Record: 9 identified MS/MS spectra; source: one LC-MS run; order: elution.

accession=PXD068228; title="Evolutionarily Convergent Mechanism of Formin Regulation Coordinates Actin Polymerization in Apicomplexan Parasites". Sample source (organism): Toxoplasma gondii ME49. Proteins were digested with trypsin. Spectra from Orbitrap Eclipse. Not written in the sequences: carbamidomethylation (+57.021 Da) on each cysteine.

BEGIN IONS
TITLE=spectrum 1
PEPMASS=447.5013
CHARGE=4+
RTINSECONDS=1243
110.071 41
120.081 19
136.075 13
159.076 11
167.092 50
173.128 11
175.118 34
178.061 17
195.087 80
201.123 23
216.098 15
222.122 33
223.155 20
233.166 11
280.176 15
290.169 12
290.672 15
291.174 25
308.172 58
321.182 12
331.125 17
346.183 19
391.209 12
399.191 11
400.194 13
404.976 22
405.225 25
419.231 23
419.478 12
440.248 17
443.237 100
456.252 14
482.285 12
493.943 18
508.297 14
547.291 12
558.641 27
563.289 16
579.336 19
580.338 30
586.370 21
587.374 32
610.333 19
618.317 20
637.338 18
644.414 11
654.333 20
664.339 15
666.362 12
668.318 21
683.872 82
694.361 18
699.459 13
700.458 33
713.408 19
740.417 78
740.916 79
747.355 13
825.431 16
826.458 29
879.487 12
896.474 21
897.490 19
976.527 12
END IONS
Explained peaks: immonium H 110.071, immonium F 120.081, internal-GH-CO 167.092, y1 175.118, internal-GH 195.087, y4++ 222.122, a3 280.176, b3 308.172, y3 346.183, internal-FSR 391.209, y14++++ 404.976, y14++++ iso1 405.225, y15++++ 419.231, y15++++ iso1 419.478, y8++ 440.248, y4 443.237, y12+++ 456.252, y13+++ 493.943, y15+++ 558.641, y11++ 610.333, b6-H2O 637.338, y6 654.333, y12++ 683.872, y13++ 740.417, b14-H2O++ 740.916, y8 879.487, y9 976.527
Possible peptides: {"IGHIFSRPPKPNPGNR": "99%"}
Mass error: +0.6 ppm
Protein match: Polypeptide n-acetylgalactosaminyltransferase 12, putative (TGME49_258770, A0A125YYQ7)

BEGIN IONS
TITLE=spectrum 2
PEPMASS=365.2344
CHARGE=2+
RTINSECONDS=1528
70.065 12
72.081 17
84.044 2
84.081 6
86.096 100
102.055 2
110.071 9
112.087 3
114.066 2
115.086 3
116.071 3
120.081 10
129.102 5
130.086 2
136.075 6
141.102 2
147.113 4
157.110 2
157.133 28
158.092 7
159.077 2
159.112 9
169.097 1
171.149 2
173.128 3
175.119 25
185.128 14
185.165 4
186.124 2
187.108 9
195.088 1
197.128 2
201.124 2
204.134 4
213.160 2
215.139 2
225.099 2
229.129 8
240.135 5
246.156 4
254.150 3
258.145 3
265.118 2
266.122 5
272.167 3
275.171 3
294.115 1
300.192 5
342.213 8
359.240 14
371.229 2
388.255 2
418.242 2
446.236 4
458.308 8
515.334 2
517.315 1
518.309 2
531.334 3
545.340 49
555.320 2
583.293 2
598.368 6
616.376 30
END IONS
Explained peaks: immonium V 72.081, immonium L/I 86.096, immonium R-NH3 112.087, y1-H2O 157.110, a2 157.133, y1-NH3 158.092, internal-AS 159.077, internal-SV-CO 159.112, internal-SV-H2O 169.097, y1 175.119, b2 185.128, internal-VL-CO 185.165, internal-SV 187.108, internal-VL 213.160, y2-NH3 229.129, internal-ASV-H2O 240.135, y2 246.156, b3-H2O 254.150, internal-ASV 258.145, internal-SVL 300.192, y3-NH3 342.213, y3 359.240, b4 371.229, y4 458.308, y5 545.340, y6-H2O 598.368, y6 616.376
Possible peptides: {"LASVLAR": "99%"}
Mass error: -0.3 ppm
Protein match: Coatomer subunit gamma (TGME49_273370, A0A125YNC3)

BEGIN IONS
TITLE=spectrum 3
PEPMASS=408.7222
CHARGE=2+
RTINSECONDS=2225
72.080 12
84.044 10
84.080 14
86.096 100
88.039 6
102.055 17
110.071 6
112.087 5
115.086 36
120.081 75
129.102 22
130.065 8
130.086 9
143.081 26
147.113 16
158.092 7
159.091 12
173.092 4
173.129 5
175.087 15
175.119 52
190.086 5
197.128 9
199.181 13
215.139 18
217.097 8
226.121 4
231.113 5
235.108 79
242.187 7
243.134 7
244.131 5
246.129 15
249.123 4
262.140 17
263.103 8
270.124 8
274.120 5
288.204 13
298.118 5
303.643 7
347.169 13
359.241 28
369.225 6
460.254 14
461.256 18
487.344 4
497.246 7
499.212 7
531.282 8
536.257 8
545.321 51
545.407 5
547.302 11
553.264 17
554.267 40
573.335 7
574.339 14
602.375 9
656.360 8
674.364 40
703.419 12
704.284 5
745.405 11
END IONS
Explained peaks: immonium E-H2O 84.044, immonium L/I 86.096, immonium E 102.055, immonium R-NH3 112.087, a2 115.086, b2 143.081, y1-NH3 158.092, immonium W 159.091, y1 175.119, a3 244.131, y2 288.204, y3 359.241, y4 545.321, y5 674.364, y6 745.405
Possible peptides: {"AAEWALR": "99%"}
Mass error: +1.1 ppm
Protein match: ACR, COG2135 domain-containing protein (TGME49_251490, A0A125YTL9)

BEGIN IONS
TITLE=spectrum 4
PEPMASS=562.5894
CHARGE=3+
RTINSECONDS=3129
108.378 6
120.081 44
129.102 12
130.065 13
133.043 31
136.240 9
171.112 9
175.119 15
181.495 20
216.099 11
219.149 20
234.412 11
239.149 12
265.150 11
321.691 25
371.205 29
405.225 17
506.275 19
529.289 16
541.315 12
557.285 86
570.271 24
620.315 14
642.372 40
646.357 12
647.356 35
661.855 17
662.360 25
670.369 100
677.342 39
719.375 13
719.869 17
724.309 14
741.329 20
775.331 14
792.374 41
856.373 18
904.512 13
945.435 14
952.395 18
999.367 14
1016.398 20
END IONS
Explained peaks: b2-NH3++ 120.081, immonium C(cam) 133.043, y1 175.119, internal-NT 216.099, b2-NH3 239.149, b3 371.205, y3-CH4SO 405.225, y4-CH4SO 506.275, a4 529.289, b4 557.285, y4 570.271, y5-CH4SO 620.315, a5 642.372, b5 670.369, y6-CH4SO 677.342, y6-NH3 724.309, y6 741.329, y7 856.373, b7 945.435, y8-CH4SO 952.395, y8-NH3 999.367, y8 1016.398
Possible peptides: {"VRDWICDGNTFM(ox)R": "99%"}
Mass error: +0.8 ppm
Protein match: Inner membrane complex protein IMC2A (IMC2A, S8G6H2)

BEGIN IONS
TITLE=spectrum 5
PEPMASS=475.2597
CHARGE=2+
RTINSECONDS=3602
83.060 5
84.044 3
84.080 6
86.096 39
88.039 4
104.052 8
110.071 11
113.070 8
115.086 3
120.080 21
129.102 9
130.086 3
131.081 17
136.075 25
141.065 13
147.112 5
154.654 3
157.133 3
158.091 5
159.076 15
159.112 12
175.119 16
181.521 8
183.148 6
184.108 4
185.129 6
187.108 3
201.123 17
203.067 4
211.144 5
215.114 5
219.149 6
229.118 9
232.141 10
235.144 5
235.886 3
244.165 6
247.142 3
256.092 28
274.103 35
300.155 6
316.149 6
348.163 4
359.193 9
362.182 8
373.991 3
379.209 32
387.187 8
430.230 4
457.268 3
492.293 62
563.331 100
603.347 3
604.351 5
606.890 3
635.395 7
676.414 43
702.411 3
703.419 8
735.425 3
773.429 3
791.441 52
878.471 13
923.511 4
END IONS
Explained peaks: immonium L/I 86.096, immonium D 88.039, immonium F 120.080, a2 131.081, b2-H2O 141.065, internal-LA-CO 157.133, y1-NH3 158.091, b2 159.076, y1 175.119, internal-LA 185.129, internal-DL-CO 201.123, internal-SD 203.067, y2-NH3 215.114, internal-DL 229.118, y2 232.141, b3-H2O 256.092, b3 274.103, internal-DLA 300.155, internal-SDL 316.149, a4 359.193, y3-NH3 362.182, y3 379.209, b4 387.187, y4 492.293, y5 563.331, y6 676.414, y7-H2O 773.429, y7 791.441, y8 878.471
Possible peptides: {"ASDLALFGR": "99%"}
Mass error: +2.1 ppm
Protein match: Rhoptry neck protein RON3 (RON3, S8EX30)

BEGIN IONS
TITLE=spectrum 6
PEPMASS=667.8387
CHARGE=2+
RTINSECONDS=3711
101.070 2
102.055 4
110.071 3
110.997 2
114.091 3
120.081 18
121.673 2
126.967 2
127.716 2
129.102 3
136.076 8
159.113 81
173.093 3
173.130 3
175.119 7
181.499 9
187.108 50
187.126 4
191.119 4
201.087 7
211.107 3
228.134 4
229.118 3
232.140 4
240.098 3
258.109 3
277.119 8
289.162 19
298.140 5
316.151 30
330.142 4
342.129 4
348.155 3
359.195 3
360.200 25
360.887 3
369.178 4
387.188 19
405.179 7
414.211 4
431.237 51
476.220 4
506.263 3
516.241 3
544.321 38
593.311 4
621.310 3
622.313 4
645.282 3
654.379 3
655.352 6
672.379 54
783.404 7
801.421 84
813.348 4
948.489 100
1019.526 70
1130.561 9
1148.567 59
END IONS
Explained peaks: immonium Q 101.070, immonium E 102.055, immonium F 120.081, a2 159.113, internal-EA-CO 173.093, y1 175.119, b2 187.108, internal-EA 201.087, internal-VE-H2O 211.107, internal-VE 229.118, y2 232.140, internal-EQ-H2O 240.098, internal-EQ 258.109, internal-FE 277.119, y3 289.162, b3-H2O 298.140, b3 316.151, internal-EAF 348.155, a4 359.195, y4 360.200, b4-H2O 369.178, b4 387.188, internal-FEQ 405.179, y5-NH3 414.211, y5 431.237, b5-H2O 516.241, y6 544.321, b6-H2O 645.282, y7-NH3 655.352, y7 672.379, y8-H2O 783.404, y8 801.421, y9 948.489, y10 1019.526, y11-H2O 1130.561, y11 1148.567
Possible peptides: {"SVEAFEQIAAGGR": "99%"}
Mass error: +0.2 ppm
Protein match: Uncharacterized protein (TGME49_217680, S8EUV4)

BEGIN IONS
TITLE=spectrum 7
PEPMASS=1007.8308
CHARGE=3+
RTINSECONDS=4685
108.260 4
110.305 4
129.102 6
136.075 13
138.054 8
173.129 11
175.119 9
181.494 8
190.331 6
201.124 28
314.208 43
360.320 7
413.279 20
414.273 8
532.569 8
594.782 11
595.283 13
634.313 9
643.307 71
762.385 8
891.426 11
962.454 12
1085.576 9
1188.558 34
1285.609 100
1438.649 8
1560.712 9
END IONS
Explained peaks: immonium Y 136.075, a2 173.129, y1 175.119, b2 201.124, b3 314.208, b4 413.279, y10++ 594.782, y10++ iso1 595.283, y5 634.313, y11++ 643.307, y6 762.385, y7 891.426, y8 962.454, y10 1188.558, y11 1285.609, y14 1560.712
Possible peptides: {"SLLVVTNDNQYTLSSTPPEAEQTETQR": "90%"}
Mass error: +4.3 ppm
Protein match: Probable ATP-dependent 6-phosphofructokinase (TGME49_240890, A0A125YZ29)

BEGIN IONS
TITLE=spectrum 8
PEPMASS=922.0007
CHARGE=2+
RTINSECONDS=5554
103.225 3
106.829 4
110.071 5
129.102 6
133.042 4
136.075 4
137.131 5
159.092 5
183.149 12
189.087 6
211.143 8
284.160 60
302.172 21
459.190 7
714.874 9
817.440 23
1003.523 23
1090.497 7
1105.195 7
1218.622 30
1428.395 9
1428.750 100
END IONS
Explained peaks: y1-H2O 129.102, immonium W 159.092, internal-IP-CO 183.149, b2 189.087, internal-IP 211.143, b3-H2O 284.160, b3 302.172, y13++ 714.874, y8 817.440, y9 1003.523, y11 1218.622, y13 1428.750
Possible peptides: {"TSLIPLSQWGTLQEAAK": "90%"}
Mass error: -1.0 ppm
Protein match: Proteophosphoglycan ppg4, related (TGME49_224540, S8F0G0)

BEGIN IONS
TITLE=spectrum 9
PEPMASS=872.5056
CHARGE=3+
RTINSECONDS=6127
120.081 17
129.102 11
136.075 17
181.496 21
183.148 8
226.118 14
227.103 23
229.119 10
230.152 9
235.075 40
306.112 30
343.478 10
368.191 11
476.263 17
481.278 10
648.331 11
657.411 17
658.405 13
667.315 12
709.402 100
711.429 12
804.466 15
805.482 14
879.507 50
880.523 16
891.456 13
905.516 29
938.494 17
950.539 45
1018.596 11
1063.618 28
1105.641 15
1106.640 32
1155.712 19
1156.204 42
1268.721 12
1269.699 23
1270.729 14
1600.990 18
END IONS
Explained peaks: y1-H2O 129.102, internal-PQ 226.118, internal-TK 230.152, b2 235.075, b3 306.112, internal-APQA 368.191, internal-PGAHI 476.263, internal-PQAAI 481.278, y7 709.402, y8-H2O 804.466, y9 879.507, y10 950.539, y11 1063.618, y23++ 1155.712, y23++ iso1 1156.204, y16 1600.990
Possible peptides: {"M(ox)SAPQAAITKPLTILLAGIPGAHISK": "90%"}
Mass error: +2.7 ppm
Protein match: Rhoptry protein ROP15 (ROP15, S8GHP7)